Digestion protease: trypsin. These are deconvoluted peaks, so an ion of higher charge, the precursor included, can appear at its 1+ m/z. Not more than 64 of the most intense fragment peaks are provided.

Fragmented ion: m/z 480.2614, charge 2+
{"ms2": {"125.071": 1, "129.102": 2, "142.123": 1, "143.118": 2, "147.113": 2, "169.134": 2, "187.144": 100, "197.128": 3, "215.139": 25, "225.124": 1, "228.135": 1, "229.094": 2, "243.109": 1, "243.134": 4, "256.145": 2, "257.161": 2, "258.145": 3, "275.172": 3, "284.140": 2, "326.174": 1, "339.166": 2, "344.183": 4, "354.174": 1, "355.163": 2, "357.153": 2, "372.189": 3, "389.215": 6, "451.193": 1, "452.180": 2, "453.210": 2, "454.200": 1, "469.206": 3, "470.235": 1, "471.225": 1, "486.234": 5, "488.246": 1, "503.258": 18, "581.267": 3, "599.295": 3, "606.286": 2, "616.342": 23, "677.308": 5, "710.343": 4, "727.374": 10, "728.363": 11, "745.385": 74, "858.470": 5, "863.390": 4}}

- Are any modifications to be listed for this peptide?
  No reportable modification.

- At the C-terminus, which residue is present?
  Lysine, i.e. K.

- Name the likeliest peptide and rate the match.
  TLEINNQK
Estimated confidence: 99%
Alternatives: nothing close

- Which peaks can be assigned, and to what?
  147.113 (y1) | 275.172 (y2) | 389.215 (y3) | 503.258 (y4) | 616.342 (y5) | 745.385 (y6) | 858.470 (y7) | 215.139 (b2) | 344.183 (b3) | 129.102 (y1-H2O) | 257.161 (y2-H2O) | 258.145 (y2-NH3) | 372.189 (y3-NH3) | 486.234 (y4-NH3) | 727.374 (y6-H2O) | 728.363 (y6-NH3) | 197.128 (b2-H2O) | 326.174 (b3-H2O) | 187.144 (a2) | 225.124 (int(LE-H2O)) | 228.135 (int(IN)) | 229.094 (int(NN)) | 243.109 (int(NQ)) | 243.134 (int(LE)) | 357.153 (int(NNQ)) | 470.235 (int(INNQ))

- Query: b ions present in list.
  b2 and b3.

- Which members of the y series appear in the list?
  y1, y2, y3, y4, y5, y6 and y7.